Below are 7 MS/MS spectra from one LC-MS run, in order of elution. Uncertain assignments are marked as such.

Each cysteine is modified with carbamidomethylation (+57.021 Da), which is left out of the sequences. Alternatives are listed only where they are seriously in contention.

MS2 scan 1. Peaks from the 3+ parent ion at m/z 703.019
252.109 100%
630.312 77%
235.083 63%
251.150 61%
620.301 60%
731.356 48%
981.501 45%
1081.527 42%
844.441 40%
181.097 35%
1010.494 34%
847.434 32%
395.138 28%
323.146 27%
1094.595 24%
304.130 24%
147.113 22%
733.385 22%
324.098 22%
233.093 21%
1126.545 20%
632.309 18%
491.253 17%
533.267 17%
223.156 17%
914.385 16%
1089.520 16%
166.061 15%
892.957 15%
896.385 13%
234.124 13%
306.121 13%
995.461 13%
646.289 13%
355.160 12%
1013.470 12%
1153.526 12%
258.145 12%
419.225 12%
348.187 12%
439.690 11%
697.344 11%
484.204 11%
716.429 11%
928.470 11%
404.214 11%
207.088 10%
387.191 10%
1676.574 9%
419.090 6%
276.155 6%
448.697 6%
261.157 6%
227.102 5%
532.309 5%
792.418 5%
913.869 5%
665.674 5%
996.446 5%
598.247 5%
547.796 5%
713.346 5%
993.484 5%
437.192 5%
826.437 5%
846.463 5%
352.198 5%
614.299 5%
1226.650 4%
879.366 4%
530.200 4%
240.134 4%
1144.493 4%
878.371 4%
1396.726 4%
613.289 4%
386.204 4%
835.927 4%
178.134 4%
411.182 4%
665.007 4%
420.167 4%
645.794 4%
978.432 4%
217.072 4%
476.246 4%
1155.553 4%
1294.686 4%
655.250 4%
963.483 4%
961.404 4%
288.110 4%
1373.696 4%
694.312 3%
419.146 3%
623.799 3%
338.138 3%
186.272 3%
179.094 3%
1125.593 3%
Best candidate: NHANSTSTTVLHLTPEQEK, 0.99
Precursor neutral mass: 2106.035 Da
Peak identities: 147.11 [y1 +K], 276.16 [y2 +E], 404.21 [y3 +Q], 630.31 [y5 +PE], 731.36 [y6 +T], 844.44 [y7 +L], 981.50 [y8 +H], 491.25 [y8 2+], 1094.60 [y9 +L], 547.80 [y9 2+], 1294.69 [y11 +TV], 792.42 [y14 2+ +TST], 835.93 [y15 2+ +S], 892.96 [y16 2+ +N], 928.47 [y17 2+ +A], 665.01 [y18 3+ +H], 252.11 [b2 +NH], 323.15 [b3 +A], 437.19 [b4 +N], 914.39 [b9], 1013.47 [b10 +V], 1126.55 [b11 +L], 632.31 [b12 2+ +H], 258.15 [y2-H2O], 386.20 [y3-H2O], 387.19 [y3-NH3], 613.29 [y5-NH3], 713.35 [y6-H2O], 826.44 [y7-H2O], 963.48 [y8-H2O], 733.39 [y13-NH3 2+], 235.08 [b2-NH3], 306.12 [b3-NH3], 420.17 [b4-NH3], 304.13 [b6-H2O 2+], 896.39 [b9-H2O], 448.70 [b9-H2O 2+], 995.46 [b10-H2O], 996.45 [b10-NH3], 623.80 [b12-NH3 2+], 697.34 [precursor-NH3 3+], 223.16 [internal LH-CO], 227.10 [internal PE], 251.15 [internal LH], 352.20 [internal HLT], 355.16 [internal PEQ], 484.20 [internal PEQE]
Probable co-eluting peptide: DAHHHGEDGEHNVEFDHEAIIGNTK/4 at m/z 702.81, with 419.23 [y4], 532.31 [y5], 598.25 [b5], 716.43 [y7]

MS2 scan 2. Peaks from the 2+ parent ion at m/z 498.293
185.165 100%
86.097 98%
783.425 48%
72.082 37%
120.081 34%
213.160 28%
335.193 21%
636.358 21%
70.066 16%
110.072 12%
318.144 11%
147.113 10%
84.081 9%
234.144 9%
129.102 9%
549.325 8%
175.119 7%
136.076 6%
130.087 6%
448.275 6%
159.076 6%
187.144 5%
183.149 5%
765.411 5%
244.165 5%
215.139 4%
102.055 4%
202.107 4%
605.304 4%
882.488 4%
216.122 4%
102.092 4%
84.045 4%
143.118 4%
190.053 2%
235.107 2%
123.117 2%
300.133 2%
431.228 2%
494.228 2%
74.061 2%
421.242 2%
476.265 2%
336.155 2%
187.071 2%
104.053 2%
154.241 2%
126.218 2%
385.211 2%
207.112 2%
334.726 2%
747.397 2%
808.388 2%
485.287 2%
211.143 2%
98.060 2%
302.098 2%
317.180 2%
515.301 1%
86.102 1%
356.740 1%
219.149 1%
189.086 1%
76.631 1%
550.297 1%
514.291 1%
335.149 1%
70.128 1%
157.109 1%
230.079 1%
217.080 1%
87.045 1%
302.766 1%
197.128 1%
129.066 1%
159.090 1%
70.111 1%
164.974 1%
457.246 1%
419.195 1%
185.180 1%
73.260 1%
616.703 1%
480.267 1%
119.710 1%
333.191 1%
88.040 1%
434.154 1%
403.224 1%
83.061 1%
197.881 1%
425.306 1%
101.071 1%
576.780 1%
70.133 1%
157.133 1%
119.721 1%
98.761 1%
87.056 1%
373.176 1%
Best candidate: LVFSTITSK, 0.99
Precursor neutral mass: 994.571 Da
Peak identities: 147.11 [y1 +K], 234.14 [y2 +S], 335.19 [y3 +T], 448.28 [y4 +I], 549.33 [y5 +T], 636.36 [y6 +S], 783.43 [y7 +F], 882.49 [y8 +V], 213.16 [b2 +LV], 129.10 [y1-H2O], 130.09 [y1-NH3], 317.18 [y3-H2O], 765.41 [y7-H2O], 185.17 [a2], 187.14 [internal TI-CO], 189.09 [internal ST], 197.13 [internal TI-H2O], 207.11 [internal FS-CO], 215.14 [internal TI], 235.11 [internal FS], 318.14 [internal FST-H2O], 336.16 [internal FST], 72.08 [Imm-V], 74.06 [Imm-T], 84.08 [Imm-K-NH3], 86.10 [Imm-L/I], 120.08 [Imm-F]

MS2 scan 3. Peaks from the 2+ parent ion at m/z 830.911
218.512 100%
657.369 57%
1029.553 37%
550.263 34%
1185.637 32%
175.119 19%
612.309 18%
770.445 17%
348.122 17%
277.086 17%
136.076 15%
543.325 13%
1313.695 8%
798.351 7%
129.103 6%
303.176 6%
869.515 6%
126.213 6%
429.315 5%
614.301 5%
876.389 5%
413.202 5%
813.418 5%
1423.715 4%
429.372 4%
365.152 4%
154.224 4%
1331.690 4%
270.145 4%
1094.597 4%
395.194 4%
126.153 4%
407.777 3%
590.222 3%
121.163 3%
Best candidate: M(+15.99)EAQGVCVIPNASIR, 0.99
Precursor neutral mass: 1659.807 Da
Peak identities: 175.12 [y1 +R], 657.37 [y6], 770.45 [y7 +I], 869.52 [y8 +V], 1029.55 [y9 +C], 1185.64 [y11 +GV], 1313.70 [y12 +Q], 277.09 [b2 +M(+15.99)E], 348.12 [b3 +A]

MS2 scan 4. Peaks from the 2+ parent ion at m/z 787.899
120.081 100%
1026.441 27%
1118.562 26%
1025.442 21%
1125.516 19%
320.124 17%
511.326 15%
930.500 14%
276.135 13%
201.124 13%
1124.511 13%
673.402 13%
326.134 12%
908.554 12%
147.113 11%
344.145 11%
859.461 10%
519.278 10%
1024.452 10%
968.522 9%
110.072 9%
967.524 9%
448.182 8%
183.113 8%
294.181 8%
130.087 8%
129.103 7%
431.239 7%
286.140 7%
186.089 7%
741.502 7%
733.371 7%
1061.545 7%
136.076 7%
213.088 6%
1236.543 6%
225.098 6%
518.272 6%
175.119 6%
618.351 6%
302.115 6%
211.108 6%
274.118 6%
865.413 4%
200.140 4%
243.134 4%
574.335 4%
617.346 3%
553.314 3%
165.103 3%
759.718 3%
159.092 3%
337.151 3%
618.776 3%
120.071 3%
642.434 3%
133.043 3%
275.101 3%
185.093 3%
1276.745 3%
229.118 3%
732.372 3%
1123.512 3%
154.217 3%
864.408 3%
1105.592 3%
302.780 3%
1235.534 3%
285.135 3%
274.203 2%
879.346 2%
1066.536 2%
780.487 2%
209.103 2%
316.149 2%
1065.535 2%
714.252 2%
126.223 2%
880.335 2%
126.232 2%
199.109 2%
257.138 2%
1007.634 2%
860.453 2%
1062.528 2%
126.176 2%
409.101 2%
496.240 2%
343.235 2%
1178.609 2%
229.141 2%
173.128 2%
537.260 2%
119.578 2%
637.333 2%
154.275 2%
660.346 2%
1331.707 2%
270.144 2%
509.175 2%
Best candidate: EVDIGMAADVGTLQR, 0.99
Precursor neutral mass: 1573.783 Da
Peak identities: 175.12 [y1 +R], 574.34 [y5], 673.40 [y6 +V], 859.46 [y8 +AD], 930.50 [y9 +A], 1061.55 [y10 +M], 1118.56 [y11 +G], 229.12 [b2 +EV], 344.15 [b3 +D], 211.11 [b2-H2O], 326.13 [b3-H2O], 496.24 [b5-H2O], 201.12 [a2], 316.15 [a3]

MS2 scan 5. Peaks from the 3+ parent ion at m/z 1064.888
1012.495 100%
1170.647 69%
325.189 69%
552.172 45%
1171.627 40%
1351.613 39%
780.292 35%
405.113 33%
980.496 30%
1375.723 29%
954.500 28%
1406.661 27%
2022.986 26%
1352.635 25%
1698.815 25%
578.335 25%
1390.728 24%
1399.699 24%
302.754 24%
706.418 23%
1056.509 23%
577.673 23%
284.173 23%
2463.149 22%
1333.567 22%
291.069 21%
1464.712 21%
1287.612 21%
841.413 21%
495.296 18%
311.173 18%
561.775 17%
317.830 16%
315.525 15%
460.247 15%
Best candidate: IPVNATFQTVVPNIYAIGDCIHGPM(+15.99)LAHK, 0.60
Precursor neutral mass: 3191.642 Da
Peak identities: 284.17 [y2 +HK], 1351.61 [y12], 1464.71 [y13 +I], 1698.82 [y15 +YA], 2022.99 [y18 +PNI], 495.30 [b5], 1170.65 [b11], 578.34 [b6-H2O], 954.50 [b9-H2O], 311.17 [internal PVN], 325.19 [internal PNI]

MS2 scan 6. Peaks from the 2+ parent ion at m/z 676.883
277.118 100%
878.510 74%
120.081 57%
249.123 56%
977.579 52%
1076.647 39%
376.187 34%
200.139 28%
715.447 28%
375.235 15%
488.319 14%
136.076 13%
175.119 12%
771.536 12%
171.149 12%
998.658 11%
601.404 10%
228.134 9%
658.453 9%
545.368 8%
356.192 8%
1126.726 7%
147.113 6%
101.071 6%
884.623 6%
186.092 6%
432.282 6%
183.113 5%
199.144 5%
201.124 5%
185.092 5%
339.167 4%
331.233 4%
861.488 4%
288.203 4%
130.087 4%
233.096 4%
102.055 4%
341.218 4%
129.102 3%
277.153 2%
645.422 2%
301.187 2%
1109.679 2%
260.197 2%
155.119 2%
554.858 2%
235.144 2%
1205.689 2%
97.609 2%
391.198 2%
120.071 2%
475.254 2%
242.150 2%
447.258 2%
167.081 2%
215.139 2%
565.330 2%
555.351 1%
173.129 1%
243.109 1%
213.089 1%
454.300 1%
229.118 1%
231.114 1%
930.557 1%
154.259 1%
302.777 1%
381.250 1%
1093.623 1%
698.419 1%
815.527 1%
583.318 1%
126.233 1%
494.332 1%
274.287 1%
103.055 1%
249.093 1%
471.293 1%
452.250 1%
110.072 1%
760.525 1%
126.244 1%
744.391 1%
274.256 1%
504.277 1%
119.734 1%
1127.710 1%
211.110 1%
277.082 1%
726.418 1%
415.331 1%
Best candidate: FEVVYNLLSLR, 0.99
Precursor neutral mass: 1351.751 Da
Peak identities: 175.12 [y1 +R], 288.20 [y2 +L], 375.24 [y3 +S], 488.32 [y4 +L], 601.40 [y5 +L], 715.45 [y6 +N], 878.51 [y7 +Y], 977.58 [y8 +V], 1076.65 [y9 +V], 1205.69 [y10 +E], 277.12 [b2 +FE], 376.19 [b3 +V], 475.25 [b4 +V], 471.29 [y4-NH3], 698.42 [y6-NH3], 861.49 [y7-NH3], 249.12 [a2], 447.26 [a4], 171.15 [internal VV-CO], 173.13 [internal LS-CO], 183.11 [internal LS-H2O], 199.14 [internal VV], 201.12 [internal LS], 211.11 [internal EV-H2O], 229.12 [internal EV], 341.22 [internal NLL], 391.20 [internal YNL], 102.06 [Imm-E], 120.08 [Imm-F], 136.08 [Imm-Y]
Probable co-eluting peptide: NLQNLLILTAIK/2 at m/z 677.43, with 147.11 [y1], 228.13 [b2], 260.20 [y2], 331.23 [y3], 356.19 [b3], 432.28 [y4], 545.37 [y5], 583.32 [b5], 658.45 [y6], 771.54 [y7], 884.62 [y8], 998.66 [y9], 1126.73 [y10]

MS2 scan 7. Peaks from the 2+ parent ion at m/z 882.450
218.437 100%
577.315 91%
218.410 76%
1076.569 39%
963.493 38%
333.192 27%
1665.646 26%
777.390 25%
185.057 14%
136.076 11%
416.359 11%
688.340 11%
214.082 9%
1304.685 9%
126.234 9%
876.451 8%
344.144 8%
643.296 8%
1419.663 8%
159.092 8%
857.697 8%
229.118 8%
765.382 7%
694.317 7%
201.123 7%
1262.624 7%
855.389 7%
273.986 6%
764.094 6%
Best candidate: GSSLDDILSVAEPFWK, 0.90
Precursor neutral mass: 1762.885 Da
Peak identities: 333.19 [y2 +WK], 577.32 [y4 +PF], 777.39 [y6 +AE], 876.45 [y7 +V], 963.49 [y8 +S], 1076.57 [y9 +L], 1304.69 [y11 +DI], 688.34 [y5-H2O], 214.08 [b3-H2O], 201.12 [internal SL], 229.12 [internal LD], 344.14 [internal LDD], 159.09 [Imm-W]

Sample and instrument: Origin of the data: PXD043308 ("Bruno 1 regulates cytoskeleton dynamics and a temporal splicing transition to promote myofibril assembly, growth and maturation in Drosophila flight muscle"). The biological material was derived from Drosophila melanogaster. Conditions of this sample: material: flight muscle. Proteins were cut into peptides with trypsin. Setup: Q Exactive HF, HCD.